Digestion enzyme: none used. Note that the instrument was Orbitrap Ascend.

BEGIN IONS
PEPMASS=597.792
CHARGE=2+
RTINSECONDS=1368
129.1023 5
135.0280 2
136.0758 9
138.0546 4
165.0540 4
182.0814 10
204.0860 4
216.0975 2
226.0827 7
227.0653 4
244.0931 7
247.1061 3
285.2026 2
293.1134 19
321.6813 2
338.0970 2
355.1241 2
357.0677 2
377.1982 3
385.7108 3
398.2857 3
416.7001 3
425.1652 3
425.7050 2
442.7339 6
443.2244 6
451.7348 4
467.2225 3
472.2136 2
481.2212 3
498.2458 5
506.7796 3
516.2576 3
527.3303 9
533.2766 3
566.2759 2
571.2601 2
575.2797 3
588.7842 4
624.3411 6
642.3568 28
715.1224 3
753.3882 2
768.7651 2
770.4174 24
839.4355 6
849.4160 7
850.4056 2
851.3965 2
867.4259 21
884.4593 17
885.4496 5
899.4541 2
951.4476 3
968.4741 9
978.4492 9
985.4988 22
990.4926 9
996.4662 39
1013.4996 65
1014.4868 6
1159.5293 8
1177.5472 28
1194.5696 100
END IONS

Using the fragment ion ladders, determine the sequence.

In neutral form, the 2+ precursor at m/z 597.792 has a mass of 1193.569 Da.

The b-ion series, read from the N-terminus, with a start of 1.007 (one proton):
b2 285.2026: +284.1953 = a gap, perhaps K + R
b3 398.2857: +113.0831 = L/I
b4 527.3303: +129.0446 = E
b5 642.3568: +115.0265 = D
b6 770.4174: +128.0606 = Q
b7 884.4593: +114.0419 = N
b8 1013.4996: +129.0403 = E
End of the b ladder to MH+ - H2O: 163.07 = Y

These steps get as far as [284.1953 Da]LEDQNEY, leaving the gaps open. Read L as L or I.

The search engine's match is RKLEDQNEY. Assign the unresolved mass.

The gap of 284.1953 is RK, calculated 284.196.
The peptide's calculated mass is 1193.568 Da.

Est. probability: 99%
What each peak is: 136.0758 -> Imm-Y, 182.0814 -> y1, 216.0975 -> int DQ-CO, 244.0931 -> int DQ, 285.2026 -> b2, 293.1134 -> y2-H2O, 321.6813 -> b5++, 377.1982 -> b6-NH3++, 385.7108 -> b6++, 398.2857 -> b3, 425.1652 -> y3, 442.7339 -> b7++, 498.2458 -> b8-H2O++, 527.3303 -> b4, 588.7842 -> precursor-H2O++, 624.3411 -> b5-H2O, 642.3568 -> b5, 753.3882 -> b6-NH3, 770.4174 -> b6, 867.4259 -> b7-NH3, 884.4593 -> b7, 985.4988 -> a8, 996.4662 -> b8-NH3, 1013.4996 -> b8, 1194.5696 -> precursor